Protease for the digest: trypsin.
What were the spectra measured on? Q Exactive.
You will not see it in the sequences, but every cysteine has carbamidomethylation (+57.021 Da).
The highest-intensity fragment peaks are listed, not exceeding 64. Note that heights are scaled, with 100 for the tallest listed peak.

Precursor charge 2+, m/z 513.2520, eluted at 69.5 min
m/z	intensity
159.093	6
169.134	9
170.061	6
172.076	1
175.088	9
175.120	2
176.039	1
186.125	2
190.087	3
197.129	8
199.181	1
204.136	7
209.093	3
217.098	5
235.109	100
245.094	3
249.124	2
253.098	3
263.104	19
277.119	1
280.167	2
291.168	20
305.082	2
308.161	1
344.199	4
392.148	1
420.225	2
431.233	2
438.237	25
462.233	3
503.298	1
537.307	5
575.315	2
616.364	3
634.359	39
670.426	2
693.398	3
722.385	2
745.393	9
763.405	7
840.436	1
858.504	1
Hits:
  DFEPVFSGK 99%
PTMs: none; Elemental formula: C48H68N10O15; Calculated monoisotopic mass: 1024.4866 Da; Intensity explained: 80%; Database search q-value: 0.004; Order not shown by the fragments: D1-F2, G8-K9
What each peak is:
- 204.136: y2
- 291.168: y3
- 438.237: y4
- 537.307: y5
- 634.359: y6
- 763.405: y7
- 263.104: b2
- 392.148: b3
- 186.125: y2-H2O
- 420.225: y4-H2O
- 745.393: y7-H2O
- 245.094: b2-H2O
- 235.109: a2
- 169.134: internal PV-CO
- 197.129: internal PV
- 249.124: internal FE-CO
- 277.119: internal FE
- 344.199: internal PVF
- 431.233: internal PVFS